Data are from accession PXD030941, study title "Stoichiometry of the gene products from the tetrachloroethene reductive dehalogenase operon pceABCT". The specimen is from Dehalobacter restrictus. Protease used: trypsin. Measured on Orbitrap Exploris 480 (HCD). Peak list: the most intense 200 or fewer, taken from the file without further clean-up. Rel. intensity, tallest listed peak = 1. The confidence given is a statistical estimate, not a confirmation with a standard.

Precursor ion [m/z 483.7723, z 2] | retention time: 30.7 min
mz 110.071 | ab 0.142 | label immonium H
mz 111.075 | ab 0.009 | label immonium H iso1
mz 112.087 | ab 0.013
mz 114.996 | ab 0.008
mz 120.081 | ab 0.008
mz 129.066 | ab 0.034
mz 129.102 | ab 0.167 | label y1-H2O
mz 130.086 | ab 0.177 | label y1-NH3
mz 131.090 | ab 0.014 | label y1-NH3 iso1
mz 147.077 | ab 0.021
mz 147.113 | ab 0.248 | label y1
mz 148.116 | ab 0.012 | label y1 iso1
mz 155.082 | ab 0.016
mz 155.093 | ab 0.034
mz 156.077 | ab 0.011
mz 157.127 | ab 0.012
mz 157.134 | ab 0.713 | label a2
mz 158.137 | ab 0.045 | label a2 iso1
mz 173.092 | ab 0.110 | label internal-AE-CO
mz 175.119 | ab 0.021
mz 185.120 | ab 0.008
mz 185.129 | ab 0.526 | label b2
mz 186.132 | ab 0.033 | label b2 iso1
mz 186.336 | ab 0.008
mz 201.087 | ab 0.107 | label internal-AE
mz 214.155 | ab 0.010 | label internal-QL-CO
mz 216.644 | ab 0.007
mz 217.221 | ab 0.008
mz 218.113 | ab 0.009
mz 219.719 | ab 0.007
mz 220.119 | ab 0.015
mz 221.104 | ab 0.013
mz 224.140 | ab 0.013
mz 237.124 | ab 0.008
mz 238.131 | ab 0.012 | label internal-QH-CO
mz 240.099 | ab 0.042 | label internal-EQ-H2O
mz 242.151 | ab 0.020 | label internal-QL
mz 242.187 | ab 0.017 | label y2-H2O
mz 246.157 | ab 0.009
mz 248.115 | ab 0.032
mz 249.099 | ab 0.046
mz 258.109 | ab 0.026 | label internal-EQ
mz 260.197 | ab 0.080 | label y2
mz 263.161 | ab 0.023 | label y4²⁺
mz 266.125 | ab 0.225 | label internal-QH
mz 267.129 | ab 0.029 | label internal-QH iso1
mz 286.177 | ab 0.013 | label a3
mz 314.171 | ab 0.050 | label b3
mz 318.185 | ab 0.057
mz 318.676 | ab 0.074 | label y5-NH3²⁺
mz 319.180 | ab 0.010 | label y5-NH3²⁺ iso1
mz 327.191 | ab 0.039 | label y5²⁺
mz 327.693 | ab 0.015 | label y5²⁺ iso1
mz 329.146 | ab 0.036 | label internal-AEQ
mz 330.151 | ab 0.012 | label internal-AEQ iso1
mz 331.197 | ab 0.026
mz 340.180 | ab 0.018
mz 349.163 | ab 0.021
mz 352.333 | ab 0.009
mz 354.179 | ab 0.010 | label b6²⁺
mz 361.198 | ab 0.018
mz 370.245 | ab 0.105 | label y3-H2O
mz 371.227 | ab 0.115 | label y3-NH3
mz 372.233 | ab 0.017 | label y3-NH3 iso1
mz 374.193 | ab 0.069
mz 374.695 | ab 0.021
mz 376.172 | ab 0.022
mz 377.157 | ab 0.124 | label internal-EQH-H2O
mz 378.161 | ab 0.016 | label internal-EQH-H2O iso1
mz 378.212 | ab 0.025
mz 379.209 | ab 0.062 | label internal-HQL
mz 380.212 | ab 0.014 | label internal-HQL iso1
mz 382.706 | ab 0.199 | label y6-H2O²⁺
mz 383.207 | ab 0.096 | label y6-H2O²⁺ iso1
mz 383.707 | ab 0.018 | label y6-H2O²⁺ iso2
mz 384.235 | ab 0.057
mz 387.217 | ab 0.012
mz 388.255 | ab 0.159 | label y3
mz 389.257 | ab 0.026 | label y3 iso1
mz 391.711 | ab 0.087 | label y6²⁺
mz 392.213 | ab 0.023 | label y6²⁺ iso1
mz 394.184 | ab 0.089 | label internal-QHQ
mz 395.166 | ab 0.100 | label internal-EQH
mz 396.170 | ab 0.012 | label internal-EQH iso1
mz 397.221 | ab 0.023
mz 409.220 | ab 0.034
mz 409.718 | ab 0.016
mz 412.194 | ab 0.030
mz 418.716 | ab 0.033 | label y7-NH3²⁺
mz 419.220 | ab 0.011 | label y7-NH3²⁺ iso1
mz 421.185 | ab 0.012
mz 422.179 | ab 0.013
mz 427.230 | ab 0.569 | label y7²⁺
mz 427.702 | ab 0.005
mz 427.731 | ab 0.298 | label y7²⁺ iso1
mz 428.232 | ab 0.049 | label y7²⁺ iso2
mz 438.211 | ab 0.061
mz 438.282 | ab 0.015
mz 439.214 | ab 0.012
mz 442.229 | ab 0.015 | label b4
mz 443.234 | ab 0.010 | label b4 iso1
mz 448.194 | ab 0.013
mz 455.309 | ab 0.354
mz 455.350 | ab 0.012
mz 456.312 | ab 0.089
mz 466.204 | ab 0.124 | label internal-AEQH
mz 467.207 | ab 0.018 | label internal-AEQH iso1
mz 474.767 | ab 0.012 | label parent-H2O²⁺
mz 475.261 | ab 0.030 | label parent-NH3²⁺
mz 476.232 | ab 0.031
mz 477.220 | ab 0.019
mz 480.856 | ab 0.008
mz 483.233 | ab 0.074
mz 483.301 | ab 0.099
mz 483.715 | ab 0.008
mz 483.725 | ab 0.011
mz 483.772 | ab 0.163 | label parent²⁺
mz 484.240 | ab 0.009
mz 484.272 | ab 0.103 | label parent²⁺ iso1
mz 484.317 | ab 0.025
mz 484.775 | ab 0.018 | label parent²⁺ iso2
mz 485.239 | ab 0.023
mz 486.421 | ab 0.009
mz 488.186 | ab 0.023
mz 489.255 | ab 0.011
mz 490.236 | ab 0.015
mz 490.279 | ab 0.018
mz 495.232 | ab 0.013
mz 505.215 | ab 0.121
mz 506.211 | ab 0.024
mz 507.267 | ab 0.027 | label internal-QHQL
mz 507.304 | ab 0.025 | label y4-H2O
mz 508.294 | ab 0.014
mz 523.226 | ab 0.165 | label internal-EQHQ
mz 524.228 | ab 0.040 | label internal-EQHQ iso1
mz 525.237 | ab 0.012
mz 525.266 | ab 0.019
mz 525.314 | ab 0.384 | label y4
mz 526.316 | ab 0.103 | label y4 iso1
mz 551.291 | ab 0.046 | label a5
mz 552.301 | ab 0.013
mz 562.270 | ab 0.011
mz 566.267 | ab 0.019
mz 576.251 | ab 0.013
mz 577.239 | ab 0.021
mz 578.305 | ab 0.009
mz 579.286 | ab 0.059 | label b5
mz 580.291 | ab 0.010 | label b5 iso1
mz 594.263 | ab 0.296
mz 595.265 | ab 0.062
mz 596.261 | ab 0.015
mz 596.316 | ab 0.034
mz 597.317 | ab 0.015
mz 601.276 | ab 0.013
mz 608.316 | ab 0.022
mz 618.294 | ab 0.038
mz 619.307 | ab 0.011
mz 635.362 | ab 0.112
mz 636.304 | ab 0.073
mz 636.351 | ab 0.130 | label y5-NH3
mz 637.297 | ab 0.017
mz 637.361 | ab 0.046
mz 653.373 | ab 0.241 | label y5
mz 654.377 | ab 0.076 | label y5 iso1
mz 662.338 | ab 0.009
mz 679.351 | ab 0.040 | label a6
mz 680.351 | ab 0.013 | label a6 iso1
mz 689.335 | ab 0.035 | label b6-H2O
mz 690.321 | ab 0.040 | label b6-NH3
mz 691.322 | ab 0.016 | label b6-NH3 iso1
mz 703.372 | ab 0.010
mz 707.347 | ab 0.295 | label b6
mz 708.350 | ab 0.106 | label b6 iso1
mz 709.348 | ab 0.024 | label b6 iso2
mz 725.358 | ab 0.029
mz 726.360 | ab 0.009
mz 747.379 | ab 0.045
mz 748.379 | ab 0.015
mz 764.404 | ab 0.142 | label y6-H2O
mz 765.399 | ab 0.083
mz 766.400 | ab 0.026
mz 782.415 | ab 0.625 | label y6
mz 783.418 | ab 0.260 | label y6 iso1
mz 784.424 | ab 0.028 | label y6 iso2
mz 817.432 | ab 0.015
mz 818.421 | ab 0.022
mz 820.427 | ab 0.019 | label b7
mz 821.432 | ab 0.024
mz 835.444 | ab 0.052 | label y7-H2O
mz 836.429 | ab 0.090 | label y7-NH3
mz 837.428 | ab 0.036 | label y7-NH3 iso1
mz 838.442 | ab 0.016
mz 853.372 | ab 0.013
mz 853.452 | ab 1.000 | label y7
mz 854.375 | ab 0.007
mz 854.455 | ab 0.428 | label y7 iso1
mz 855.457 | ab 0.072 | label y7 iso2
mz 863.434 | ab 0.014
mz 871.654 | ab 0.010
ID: IAEQHQLK (almost certain, 99%)
Error: +0.6 ppm | Backbone bonds with an ion: 7 of 7 | Precursor neutral mass: 965.530 Da | Order taken from the database: none